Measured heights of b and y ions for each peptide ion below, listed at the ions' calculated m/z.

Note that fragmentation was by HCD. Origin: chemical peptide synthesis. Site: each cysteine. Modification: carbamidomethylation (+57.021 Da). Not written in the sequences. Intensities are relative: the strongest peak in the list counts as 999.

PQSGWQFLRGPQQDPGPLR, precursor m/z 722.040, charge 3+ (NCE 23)
-----
(226.119 300) b(2)
(539.330 999) y(5)
(804.934 100) y(14)^2
(813.395 899) b(14)^2
(926.484 100) y(16)^2
(970.000 599) y(17)^2
-----

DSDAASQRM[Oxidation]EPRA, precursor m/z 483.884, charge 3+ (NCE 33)
-----
(203.066 300) b(2)
(318.093 200) b(3)
(343.209 539) y(3)
(388.198 30) y(6)^2
(389.130 50) b(4)
(452.227 60) y(7)^2
(460.167 10) b(5)
(472.251 20) y(4)
(495.743 480) y(8)^2
(531.261 739) y(9)^2
(566.780 889) y(10)^2
(619.287 20) y(5)
(624.294 999) y(11)^2
(667.810 90) y(12)^2
-----

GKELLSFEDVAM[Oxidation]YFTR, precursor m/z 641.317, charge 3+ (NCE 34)
-----
(175.119 230) y(1)
(186.124 220) b(2)
(276.167 270) y(2)
(315.166 140) b(3)
(367.171 110) y(5)^2
(402.689 80) y(6)^2
(423.235 440) y(3)
(428.250 210) b(4)
(452.223 40) y(7)^2
(510.256 40) b(9)^2
(541.334 320) b(5)
(586.298 999) y(4)
(628.366 150) b(6)
(691.308 20) y(11)^2
(733.334 629) y(5)
(775.435 150) b(7)
(804.371 969) y(6)
(903.439 140) y(7)
(1018.466 240) y(8)
(1019.504 529) b(9)
(1118.573 100) b(10)
(1147.509 90) y(9)
(1189.610 40) b(11)
-----

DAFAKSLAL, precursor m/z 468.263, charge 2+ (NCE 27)
-----
(132.102 999) y(1)
(187.071 589) b(2)
(203.139 420) y(2)
(334.140 290) b(3)
(375.231 200) y(7)^2
(403.255 20) y(4)
(405.177 150) b(4)
(410.750 20) y(8)^2
(531.350 360) y(5)
(533.272 50) b(5)
(602.387 899) y(6)
(620.304 140) b(6)
(733.388 210) b(7)
(749.456 809) y(7)
(804.425 320) b(8)
-----

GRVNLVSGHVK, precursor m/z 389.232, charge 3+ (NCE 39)
-----
(147.113 61) y(1)
(214.130 151) b(2)
(246.181 81) y(2)
(264.150 20) y(5)^2
(313.198 71) b(3)
(383.240 111) y(3)
(427.241 999) b(4)
(440.262 71) y(4)
(527.294 363) y(5)
(540.325 404) b(5)
(626.362 50) y(6)
-----

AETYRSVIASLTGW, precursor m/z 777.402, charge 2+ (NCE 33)
-----
(201.087 110) b(2)
(205.097 999) y(1)
(262.119 879) y(2)
(302.135 20) b(3)
(363.166 390) y(3)
(404.203 60) b(7)^2
(460.745 80) b(8)^2
(476.250 50) y(4)
(496.264 50) b(9)^2
(539.780 50) b(10)^2
(563.282 30) y(5)
(596.322 10) b(11)^2
(621.299 80) b(5)
(634.320 30) y(6)
(646.846 70) b(12)^2
(675.357 20) b(13)^2
(708.331 60) b(6)
(807.400 270) b(7)
(920.484 390) b(8)
(991.521 390) b(9)
(1078.553 450) b(10)
(1191.637 340) b(11)
(1252.668 10) y(11)
(1292.684 210) b(12)
(1349.706 200) b(13)
(1353.716 20) y(12)
-----

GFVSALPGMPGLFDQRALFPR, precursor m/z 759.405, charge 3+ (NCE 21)
-----
(205.097 40) b(2)
(304.166 50) b(3)
(391.198 20) b(4)
(462.235 70) b(5)
(575.319 170) b(6)
(708.891 40) y(12)^2
(802.922 30) y(14)^2
(851.448 999) y(15)^2
(860.433 10) b(9)
(907.990 160) y(16)^2
(943.509 60) y(17)^2
(987.025 150) y(18)^2
(1036.559 20) y(19)^2
-----

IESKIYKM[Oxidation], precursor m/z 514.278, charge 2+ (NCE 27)
-----
(166.053 729) y(1)
(243.134 529) b(2)
(294.148 120) y(2)
(330.166 50) b(3)
(349.699 20) y(5)^2
(393.215 529) y(6)^2
(431.755 30) b(7)^2
(457.212 230) y(3)
(457.736 300) y(7)^2
(570.296 240) y(4)
(571.345 110) b(5)
(698.391 130) y(5)
(734.408 140) b(6)
(785.423 999) y(6)
(914.465 360) y(7)
-----

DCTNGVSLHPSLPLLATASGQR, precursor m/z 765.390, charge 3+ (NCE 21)
-----
(175.119 37) y(1)
(276.065 549) b(2)
(310.162 25) y(6)^2
(360.199 150) y(3)
(377.113 87) b(3)
(402.222 37) y(8)^2
(447.231 262) y(4)
(491.155 50) b(4)
(507.291 512) y(10)^2
(518.268 287) y(5)
(548.177 87) b(5)
(563.833 25) y(11)^2
(619.316 462) y(6)
(641.298 87) b(12)^2
(647.245 162) b(6)
(655.875 150) y(13)^2
(689.825 50) b(13)^2
(690.353 687) y(7)
(724.404 137) y(14)^2
(746.367 287) b(14)^2
(780.946 75) y(15)^2
(802.909 312) b(15)^2
(803.437 487) y(8)
(824.462 774) y(16)^2
(838.427 300) b(16)^2
(873.997 162) y(17)^2
(888.951 125) b(17)^2
(902.507 537) y(18)^2
(924.470 75) b(18)^2
(959.529 624) y(19)^2
(967.986 62) b(19)^2
(984.420 50) b(9)
(1010.053 999) y(20)^2
(1013.574 212) y(10)
(1281.589 275) b(12)
(1310.743 100) y(13)
-----

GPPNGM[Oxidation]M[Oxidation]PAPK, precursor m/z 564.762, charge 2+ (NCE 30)
-----
(147.113 10) y(1)
(155.081 539) b(2)
(244.166 170) y(2)
(252.134 50) b(3)
(315.203 10) y(3)
(366.177 30) b(4)
(412.255 50) y(4)
(487.725 230) y(9)^2
(536.252 200) y(10)^2
(559.291 20) y(5)
(763.348 110) y(7)
(877.391 120) y(8)
(885.359 50) b(9)
(974.443 999) y(9)
-----

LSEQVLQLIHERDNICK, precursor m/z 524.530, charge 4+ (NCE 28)
-----
(147.113 50) y(1)
(201.123 280) b(2)
(307.143 110) y(2)
(312.152 80) y(7)^3
(357.838 30) y(8)^3
(395.533 30) y(9)^3
(403.203 20) y(6)^2
(433.228 40) y(10)^3
(458.225 90) b(4)
(467.724 60) y(7)^2
(475.914 70) y(11)^3
(513.608 240) y(12)^3
(534.270 60) y(4)
(536.254 400) y(8)^2
(546.631 200) y(13)^3
(557.293 160) b(5)
(589.317 150) y(14)^3
(592.796 390) y(9)^2
(632.332 170) y(15)^3
(649.338 589) y(10)^2
(650.335 160) b(16)^3
(661.342 619) y(16)^3
(670.377 30) b(6)
(713.367 699) y(11)^2
(769.909 999) y(12)^2
(798.436 50) b(7)
(805.398 30) y(6)
(819.443 629) y(13)^2
(838.442 10) b(14)^2
(883.473 360) y(14)^2
(934.441 30) y(7)
(1071.500 40) y(8)
(1184.584 20) y(9)
(1297.668 10) y(10)
-----